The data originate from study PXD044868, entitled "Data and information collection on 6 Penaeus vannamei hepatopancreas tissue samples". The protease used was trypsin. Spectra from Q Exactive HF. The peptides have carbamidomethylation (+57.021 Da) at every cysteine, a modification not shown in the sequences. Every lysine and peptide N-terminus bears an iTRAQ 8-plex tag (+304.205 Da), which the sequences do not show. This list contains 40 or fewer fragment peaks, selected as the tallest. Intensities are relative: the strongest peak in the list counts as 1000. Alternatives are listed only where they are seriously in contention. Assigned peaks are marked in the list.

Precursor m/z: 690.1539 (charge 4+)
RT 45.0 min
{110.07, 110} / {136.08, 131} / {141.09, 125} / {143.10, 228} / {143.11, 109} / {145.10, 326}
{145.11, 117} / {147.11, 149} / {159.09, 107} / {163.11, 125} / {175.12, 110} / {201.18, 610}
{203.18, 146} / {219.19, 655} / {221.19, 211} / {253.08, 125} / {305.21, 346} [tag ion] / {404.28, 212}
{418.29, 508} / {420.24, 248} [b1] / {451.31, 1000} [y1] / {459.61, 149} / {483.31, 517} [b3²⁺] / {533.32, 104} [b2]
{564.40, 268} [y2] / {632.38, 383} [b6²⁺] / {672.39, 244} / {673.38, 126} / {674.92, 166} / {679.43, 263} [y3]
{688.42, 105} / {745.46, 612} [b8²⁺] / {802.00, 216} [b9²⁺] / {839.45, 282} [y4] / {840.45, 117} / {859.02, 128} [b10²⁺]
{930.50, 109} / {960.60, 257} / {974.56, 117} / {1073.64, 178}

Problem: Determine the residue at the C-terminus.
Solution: Lysine (K)

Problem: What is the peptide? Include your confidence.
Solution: DLKPSNLLLNTTCDLK 99%

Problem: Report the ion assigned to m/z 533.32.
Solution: You are looking at b2 at m/z 533.32, which corresponds to the first 2 residues (DL), charge 1+.

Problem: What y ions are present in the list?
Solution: y1, y2, y3 and y4.